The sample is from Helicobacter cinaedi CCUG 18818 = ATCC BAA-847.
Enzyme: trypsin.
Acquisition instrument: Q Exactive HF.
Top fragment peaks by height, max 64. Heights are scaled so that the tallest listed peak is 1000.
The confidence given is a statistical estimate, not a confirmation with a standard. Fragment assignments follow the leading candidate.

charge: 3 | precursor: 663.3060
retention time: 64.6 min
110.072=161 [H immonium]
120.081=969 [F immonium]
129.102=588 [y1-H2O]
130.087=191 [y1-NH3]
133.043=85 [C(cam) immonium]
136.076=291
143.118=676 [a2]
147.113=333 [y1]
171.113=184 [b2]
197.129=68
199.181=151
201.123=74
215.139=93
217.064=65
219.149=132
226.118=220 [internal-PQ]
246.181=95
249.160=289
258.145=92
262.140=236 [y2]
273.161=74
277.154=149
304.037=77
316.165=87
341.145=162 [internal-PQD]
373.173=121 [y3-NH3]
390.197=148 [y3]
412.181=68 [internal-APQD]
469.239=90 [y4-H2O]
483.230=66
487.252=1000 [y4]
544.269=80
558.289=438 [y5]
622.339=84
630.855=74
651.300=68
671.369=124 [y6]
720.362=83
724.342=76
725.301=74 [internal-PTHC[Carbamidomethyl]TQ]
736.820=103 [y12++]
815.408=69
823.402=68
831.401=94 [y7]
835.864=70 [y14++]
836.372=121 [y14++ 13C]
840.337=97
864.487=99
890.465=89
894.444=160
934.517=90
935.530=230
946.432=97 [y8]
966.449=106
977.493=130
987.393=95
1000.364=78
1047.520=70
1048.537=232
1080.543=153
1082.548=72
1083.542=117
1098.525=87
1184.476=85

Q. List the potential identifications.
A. GIFPTHC[Carbamidomethyl]TQDC[Carbamidomethyl]IAPQDK, high

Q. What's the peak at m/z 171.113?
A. The ion b2 accounts for m/z 171.113: the first 2 residues (GI), charge 1+.

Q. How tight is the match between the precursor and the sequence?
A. Calc. m/z 663.3049, error +1.7 ppm.